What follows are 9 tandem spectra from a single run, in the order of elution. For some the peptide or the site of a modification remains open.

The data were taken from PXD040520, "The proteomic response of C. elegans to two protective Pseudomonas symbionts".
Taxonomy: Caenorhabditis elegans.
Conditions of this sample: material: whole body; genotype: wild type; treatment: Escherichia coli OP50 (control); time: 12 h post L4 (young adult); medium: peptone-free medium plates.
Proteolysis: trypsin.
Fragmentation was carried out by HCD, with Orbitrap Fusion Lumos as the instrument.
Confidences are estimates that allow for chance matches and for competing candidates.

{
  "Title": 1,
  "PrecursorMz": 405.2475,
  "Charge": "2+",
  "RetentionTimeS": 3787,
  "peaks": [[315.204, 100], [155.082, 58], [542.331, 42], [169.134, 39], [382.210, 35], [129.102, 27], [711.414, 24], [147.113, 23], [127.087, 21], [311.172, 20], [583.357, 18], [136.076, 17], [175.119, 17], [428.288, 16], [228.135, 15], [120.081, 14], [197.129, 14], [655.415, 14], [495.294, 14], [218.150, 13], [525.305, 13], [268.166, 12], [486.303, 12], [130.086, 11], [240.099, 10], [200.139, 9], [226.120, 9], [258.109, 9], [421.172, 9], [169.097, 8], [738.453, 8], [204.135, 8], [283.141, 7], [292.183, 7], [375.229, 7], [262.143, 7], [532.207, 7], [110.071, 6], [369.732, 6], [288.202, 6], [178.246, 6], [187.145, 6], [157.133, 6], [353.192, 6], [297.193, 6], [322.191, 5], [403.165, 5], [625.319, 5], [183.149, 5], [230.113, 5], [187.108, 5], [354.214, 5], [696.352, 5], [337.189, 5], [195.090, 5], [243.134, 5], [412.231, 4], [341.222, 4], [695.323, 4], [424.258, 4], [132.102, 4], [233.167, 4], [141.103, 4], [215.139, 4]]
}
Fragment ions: no ion series assigned
Top hit: unknown

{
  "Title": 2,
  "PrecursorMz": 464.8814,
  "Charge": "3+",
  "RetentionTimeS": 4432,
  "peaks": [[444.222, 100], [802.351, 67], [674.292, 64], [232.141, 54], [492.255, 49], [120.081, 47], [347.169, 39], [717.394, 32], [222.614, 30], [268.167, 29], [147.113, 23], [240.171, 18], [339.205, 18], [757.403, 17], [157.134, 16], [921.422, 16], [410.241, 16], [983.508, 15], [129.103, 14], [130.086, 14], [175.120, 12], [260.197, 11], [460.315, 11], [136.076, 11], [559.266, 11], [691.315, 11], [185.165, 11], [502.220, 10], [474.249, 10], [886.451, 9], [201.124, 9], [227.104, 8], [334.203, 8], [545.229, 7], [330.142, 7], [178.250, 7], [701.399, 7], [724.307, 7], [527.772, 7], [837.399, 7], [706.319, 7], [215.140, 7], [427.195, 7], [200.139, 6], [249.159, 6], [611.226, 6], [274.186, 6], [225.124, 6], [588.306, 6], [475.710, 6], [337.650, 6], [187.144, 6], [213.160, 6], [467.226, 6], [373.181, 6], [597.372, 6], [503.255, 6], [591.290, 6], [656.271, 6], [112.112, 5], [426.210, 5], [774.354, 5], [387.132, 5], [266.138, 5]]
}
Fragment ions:
y_1 +R	175.120
y_2 +G	232.141
y_3 +N[Deamidated]	347.169
y_4 +P	444.222
y_4^2+	222.614
y_5 +F	591.290
b_3 +TRD	373.181
b_4 +W	559.266
b_5 +D	674.292
b_5^2+	337.650
b_6 +Q	802.351
y_3-NH3	330.142
y_4-H2O	426.210
y_4-NH3	427.195
y_8-NH3^2+	502.220
a_6	774.354
imm F	120.081
Top hit: TRDWDQFPN[Deamidated]GR
Chance of being right: 99%

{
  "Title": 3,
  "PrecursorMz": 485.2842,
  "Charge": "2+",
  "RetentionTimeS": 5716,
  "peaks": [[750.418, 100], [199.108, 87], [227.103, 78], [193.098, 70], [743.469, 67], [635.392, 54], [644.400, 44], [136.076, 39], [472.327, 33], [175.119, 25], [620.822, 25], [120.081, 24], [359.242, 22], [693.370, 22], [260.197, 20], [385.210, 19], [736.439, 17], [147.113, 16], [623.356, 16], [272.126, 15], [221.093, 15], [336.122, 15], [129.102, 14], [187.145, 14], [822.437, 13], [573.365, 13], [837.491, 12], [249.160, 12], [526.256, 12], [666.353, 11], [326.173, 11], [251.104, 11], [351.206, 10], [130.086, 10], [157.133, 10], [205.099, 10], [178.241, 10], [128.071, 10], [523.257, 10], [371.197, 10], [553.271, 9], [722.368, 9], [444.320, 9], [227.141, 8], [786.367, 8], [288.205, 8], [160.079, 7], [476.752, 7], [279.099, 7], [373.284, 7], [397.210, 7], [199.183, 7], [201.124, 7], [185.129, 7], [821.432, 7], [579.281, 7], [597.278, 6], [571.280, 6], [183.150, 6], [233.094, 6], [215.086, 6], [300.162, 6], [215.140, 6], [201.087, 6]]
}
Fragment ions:
y_1 +K	147.113
y_2 +I	260.197
y_3 +L	373.284
y_4 +A	444.320
y_5 +E	573.365
y_6 +A	644.400
y_7 +V	743.469
b_2 +[Delta:H(2)C(2)]-AE	227.103
b_3 +V	326.173
b_4 +A	397.210
b_5 +E	526.256
y_1-H2O	129.102
y_1-NH3	130.086
b_6-H2O	579.281
a_2	199.108
int AEA	272.126
int VAEA	371.197
int AEAL	385.210
Top hit: [Delta:H(2)C(2)]-AEVAEALIK
Chance of being right: 80%

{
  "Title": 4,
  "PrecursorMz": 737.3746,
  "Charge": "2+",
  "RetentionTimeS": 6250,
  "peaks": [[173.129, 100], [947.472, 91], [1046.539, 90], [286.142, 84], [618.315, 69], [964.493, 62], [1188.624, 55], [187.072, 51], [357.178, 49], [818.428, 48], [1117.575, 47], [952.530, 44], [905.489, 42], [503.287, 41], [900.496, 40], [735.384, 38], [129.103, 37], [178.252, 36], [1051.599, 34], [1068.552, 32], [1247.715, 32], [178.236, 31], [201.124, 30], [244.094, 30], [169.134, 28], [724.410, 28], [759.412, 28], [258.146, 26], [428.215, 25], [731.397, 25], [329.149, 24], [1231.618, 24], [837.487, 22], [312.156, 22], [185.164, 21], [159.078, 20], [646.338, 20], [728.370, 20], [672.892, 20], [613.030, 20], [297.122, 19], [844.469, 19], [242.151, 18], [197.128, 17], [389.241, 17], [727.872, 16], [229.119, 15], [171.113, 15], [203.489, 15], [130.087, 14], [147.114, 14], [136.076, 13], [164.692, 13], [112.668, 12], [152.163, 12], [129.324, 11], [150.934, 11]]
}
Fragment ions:
y_1 +K	147.114
y_3 +IE	389.241
y_4 +N	503.287
y_5 +N[Deamidated]	618.315
y_6 +L	731.397
y_7 +S	818.428
y_8 +E	947.472
y_9 +V	1046.539
y_10 +A	1117.575
y_11 +A	1188.624
b_2 +DA	187.072
b_3 +V	286.142
b_4 +A	357.178
b_5 +A	428.215
y_1-H2O	129.103
y_1-NH3	130.087
a_2	159.078
a_3	258.146
prec-H2O^2+	728.370
int AV	171.113
int SL-CO	173.129
int SL	201.124
int VE	229.119
int AVA	242.151
Top hit: DAVAAVESLN[Deamidated]NIEK
Chance of being right: 90%
Not ruled out: DAVAAVESLNN[Deamidated]IEK (10%)

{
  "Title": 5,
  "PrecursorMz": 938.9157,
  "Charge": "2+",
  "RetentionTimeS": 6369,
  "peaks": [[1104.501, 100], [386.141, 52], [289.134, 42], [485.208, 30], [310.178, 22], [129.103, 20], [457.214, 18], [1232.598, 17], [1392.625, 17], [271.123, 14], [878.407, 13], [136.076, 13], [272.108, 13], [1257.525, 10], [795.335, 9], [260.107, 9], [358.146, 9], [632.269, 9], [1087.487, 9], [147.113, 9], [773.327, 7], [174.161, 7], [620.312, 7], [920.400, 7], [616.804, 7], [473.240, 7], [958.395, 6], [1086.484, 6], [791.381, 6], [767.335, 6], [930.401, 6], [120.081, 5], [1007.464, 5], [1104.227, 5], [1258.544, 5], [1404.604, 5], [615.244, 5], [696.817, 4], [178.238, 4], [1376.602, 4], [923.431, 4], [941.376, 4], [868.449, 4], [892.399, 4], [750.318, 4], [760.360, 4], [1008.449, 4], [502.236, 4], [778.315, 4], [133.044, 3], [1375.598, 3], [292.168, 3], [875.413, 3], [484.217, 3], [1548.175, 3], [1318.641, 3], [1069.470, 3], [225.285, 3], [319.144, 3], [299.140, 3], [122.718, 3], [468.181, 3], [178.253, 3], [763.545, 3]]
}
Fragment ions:
y_1 +K	147.113
y_2 +Y	310.178
y_3 +Y	473.240
y_4 +F	620.312
y_6 +GN	791.381
y_7 +S	878.407
y_8 +E	1007.464
y_9 +P	1104.501
y_10 +K	1232.598
y_10^2+	616.804
y_11 +C[Carbamidomethyl]	1392.625
y_11^2+	696.817
b_3 +C[Pyro-carbamidomethyl]EL	386.141
b_4 +V	485.208
b_6 +C[Carbamidomethyl]K	773.327
b_11	1257.525
b_12 +F	1404.604
y_1-H2O	129.103
y_2-H2O	292.168
y_9-H2O	1086.484
y_9-NH3	1087.487
y_11-NH3	1375.598
a_3	358.146
a_4	457.214
a_12	1376.602
prec-NH3^2+	930.401
int VC[Carbamidomethyl]	260.107
int C[Carbamidomethyl]K	289.134
int ELVC[Carbamidomethyl]	502.236
int PESGNF	632.269
imm F	120.081
imm C(cam)	133.044
imm Y	136.076
Top hit: C[Pyro-carbamidomethyl]ELVC[Carbamidomethyl]KPESGNFYYK
Chance of being right: 70%

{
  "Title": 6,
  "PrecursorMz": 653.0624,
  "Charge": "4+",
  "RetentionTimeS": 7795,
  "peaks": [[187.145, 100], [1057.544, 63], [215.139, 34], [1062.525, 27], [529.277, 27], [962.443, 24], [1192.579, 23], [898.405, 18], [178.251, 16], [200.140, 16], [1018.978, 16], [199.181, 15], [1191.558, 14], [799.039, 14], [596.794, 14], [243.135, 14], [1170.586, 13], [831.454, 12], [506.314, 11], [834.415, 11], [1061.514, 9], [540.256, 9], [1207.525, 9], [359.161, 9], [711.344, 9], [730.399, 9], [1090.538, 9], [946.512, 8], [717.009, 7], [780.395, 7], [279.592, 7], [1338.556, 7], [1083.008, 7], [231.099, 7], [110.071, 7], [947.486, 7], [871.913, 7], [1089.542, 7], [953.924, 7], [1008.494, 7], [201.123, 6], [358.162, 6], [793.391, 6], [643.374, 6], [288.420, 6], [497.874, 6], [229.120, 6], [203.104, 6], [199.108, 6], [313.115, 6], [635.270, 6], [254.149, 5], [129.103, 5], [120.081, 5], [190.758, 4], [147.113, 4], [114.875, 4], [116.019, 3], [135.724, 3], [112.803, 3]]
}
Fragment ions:
y_4	506.314
y_5 +H	643.374
y_6 +S	730.399
y_7 +T	831.454
y_9 +PE	1057.544
y_9^2+	529.277
y_15^2+	898.405
y_16^2+ +Q	962.443
y_17^2+ +I	1018.978
y_18^2+ +Q	1083.008
y_20^3+ +TE	799.039
b_2 +TI	215.139
y_10-H2O	1170.586
y_16-NH3^2+	953.924
a_2	187.145
int VE-CO	201.123
int TE-CO	203.104
int VE	229.120
int TE	231.099
imm H	110.071
imm F	120.081
Top hit: TITEQIQEVENNMPETSHFLAR, carrying a sodium ion in place of a proton (+21.982 Da) at an undetermined site
Chance of being right: 40%

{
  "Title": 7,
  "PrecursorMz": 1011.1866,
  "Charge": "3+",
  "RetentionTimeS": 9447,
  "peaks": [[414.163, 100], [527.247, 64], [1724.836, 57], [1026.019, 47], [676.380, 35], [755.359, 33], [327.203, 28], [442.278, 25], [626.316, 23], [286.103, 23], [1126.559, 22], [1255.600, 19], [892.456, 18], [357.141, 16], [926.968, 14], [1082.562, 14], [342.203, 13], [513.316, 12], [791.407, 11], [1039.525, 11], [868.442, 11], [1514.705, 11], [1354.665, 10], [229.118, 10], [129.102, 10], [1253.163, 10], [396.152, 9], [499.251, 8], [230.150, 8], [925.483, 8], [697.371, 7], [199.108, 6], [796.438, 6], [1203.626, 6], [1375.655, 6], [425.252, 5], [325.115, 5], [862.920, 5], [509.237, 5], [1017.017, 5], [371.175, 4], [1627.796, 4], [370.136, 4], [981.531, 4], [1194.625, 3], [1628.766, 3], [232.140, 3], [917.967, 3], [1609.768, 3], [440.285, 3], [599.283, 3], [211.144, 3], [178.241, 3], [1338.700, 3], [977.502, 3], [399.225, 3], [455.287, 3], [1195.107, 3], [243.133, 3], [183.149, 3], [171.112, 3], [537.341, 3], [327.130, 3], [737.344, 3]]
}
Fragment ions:
y_2 +GR	232.140
y_4 +PL	442.278
y_5 +A	513.316
y_6 +Y	676.380
y_7 +D	791.407
y_8 +T	892.456
y_9 +F	1039.525
y_10 +S	1126.559
y_11 +E	1255.600
y_12 +V	1354.665
y_13 +C[Carbamidomethyl]	1514.705
y_14 +L	1627.796
y_15 +P	1724.836
y_15^2+	862.920
y_16^2+ +K	926.968
y_17^2+ +T	977.502
y_18^2+ +P	1026.019
y_19^2+ +I	1082.562
y_21^2+ +EL	1203.626
y_22^2+ +V	1253.163
b_3 +[Delta:H(2)C(2)]-SGD	286.103
b_4 +A	357.141
b_5 +G	414.163
b_6 +I	527.247
b_7 +V	626.316
b_8 +E	755.359
b_9 +L	868.442
b_10 +I	981.531
y_4-NH3	425.252
y_14-H2O	1609.768
y_16-H2O^2+	917.967
y_18-H2O^2+	1017.017
y_21-H2O^2+	1194.625
y_21-NH3^2+	1195.107
b_5-H2O	396.152
b_6-H2O	509.237
b_8-H2O	737.344
a_6	499.251
int GI	171.112
int IP-CO	183.149
int PT	199.108
int IP	211.144
int VE	229.118
int TK	230.150
int EL	243.133
int PTK	327.203
int IVE	342.203
int PLC[Carbamidomethyl]	371.175
int GIVE	399.225
int IPTK	440.285
int IVEL	455.287
int PTKPL	537.341
int PLC[Carbamidomethyl]VE	599.283
int PTKPLC[Carbamidomethyl]	697.371
Top hit: [Delta:H(2)C(2)]-SGDAGIVELIPTKPLC[Carbamidomethyl]VESFTDYAPLGR
Chance of being right: 90%

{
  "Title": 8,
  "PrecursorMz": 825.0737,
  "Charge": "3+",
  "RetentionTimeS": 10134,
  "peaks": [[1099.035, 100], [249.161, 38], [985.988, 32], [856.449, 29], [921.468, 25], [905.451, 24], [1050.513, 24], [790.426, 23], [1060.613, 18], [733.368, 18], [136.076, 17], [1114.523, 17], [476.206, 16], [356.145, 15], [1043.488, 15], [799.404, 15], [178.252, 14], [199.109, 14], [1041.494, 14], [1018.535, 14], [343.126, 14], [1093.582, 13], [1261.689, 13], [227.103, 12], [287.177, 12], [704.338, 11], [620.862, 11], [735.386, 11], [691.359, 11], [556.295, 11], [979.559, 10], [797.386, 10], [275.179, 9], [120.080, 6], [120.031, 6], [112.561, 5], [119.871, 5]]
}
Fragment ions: no ion series assigned
Top hit: unassigned

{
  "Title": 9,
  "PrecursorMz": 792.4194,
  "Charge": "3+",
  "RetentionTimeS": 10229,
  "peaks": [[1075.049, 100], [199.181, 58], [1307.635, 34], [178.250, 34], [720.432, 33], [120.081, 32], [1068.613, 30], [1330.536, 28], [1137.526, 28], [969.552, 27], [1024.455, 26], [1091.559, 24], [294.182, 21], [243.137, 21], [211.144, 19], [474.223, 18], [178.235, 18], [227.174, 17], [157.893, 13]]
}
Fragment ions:
y_2 +FK	294.182
y_8	969.552
y_9 +V	1068.613
y_20^2+	1075.049
b_2 +II	227.174
b_10	1024.455
b_11 +L	1137.526
b_13 +VA	1307.635
a_2	199.181
imm F	120.081
Top hit: IIGSDSINSDLVAVLTNALYFK, carrying a sodium ion in place of a proton (+21.982 Da) at an undetermined site
Chance of being right: 40%